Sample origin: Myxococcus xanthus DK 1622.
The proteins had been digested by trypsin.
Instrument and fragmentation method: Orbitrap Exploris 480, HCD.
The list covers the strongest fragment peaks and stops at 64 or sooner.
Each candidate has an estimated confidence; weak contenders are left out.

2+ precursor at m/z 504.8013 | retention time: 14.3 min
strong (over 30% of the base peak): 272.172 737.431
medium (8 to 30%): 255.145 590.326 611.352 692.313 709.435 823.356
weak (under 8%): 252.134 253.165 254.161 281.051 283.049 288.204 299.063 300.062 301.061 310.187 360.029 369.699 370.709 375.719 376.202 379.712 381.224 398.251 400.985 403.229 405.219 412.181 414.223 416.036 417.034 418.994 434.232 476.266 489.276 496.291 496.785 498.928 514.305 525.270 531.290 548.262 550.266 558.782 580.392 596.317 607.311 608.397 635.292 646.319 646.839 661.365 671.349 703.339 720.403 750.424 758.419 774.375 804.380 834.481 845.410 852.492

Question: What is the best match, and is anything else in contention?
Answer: AGIRPLEPR (99%)

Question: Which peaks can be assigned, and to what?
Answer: y2-H2O 254.161; y2-NH3 255.145; y2 272.172; y6-NH3++ 375.719; b4-NH3 381.224; b4 398.251; precursor-NH3++ 496.291; y5 611.352; a7 709.435; b7-NH3 720.403; b7 737.431; y6-NH3 750.424; b8 834.481
Likely interfering peptide: AKQVIEAGADQDLR, 3+, precursor 505.27. Ions: y2 288.204; y3 403.229; y4 531.290; y5 646.319; y7 774.375; y8 845.410